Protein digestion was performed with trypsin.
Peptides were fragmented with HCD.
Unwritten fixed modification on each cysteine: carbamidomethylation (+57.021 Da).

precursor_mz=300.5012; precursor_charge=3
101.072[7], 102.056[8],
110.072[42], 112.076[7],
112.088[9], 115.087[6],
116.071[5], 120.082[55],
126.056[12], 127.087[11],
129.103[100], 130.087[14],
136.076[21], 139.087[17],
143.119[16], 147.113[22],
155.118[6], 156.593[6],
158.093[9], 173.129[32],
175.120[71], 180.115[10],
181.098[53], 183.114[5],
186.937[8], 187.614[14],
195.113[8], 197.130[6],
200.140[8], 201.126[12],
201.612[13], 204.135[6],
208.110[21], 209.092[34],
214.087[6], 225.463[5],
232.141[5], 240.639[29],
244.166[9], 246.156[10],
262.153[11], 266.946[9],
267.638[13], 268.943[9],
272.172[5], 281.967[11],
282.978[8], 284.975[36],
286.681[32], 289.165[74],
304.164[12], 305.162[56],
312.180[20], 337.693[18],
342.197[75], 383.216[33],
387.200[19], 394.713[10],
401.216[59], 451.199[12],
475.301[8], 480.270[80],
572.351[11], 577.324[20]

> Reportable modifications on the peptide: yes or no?
No reportable modification.

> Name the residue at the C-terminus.
It is arginine (R).

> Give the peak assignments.
101.072 a1, 110.072 Imm-H, 112.088 Imm-R-NH3, 156.593 y2^2, 158.093 y1-NH3, 175.120 y1, 208.110 b2-H2O, 209.092 b2-NH3, 225.463 y6^3, 240.639 y4^2, 289.165 y5^2, 305.162 b3-H2O, 312.180 y2, 337.693 y6^2, 383.216 y3, 480.270 y4, 577.324 y5

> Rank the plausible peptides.
- QPPPPAHR	high, 99%